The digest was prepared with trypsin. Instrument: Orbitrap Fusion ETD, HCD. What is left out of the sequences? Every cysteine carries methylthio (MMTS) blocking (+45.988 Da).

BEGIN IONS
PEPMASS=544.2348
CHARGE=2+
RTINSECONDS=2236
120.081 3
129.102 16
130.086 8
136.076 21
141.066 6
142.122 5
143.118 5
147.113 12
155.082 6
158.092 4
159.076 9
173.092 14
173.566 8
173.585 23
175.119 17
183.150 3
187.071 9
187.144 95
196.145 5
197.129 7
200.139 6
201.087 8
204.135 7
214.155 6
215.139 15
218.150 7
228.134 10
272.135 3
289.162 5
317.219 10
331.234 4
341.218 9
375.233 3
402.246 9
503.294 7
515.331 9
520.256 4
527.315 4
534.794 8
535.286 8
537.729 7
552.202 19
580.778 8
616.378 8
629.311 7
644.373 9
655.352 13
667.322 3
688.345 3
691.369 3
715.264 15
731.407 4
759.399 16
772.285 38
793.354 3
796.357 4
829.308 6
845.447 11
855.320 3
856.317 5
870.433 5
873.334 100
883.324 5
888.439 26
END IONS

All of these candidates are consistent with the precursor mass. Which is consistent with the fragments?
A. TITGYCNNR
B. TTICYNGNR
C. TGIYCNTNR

Best fit: A

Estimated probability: 0.99
Annotated peaks: 136.076 -> immonium Y, 141.066 -> int(TG-H2O), 158.092 -> y1-NH3+, 159.076 -> int(TG), 175.119 -> y1+, 187.144 -> a2+, 197.129 -> b2-H2O+, 215.139 -> b2+, 272.135 -> y2-NH3+, 289.162 -> y2+, 552.202 -> y4+, 715.264 -> y5+, 772.285 -> y6+, 855.320 -> y7-H2O+, 873.334 -> y7+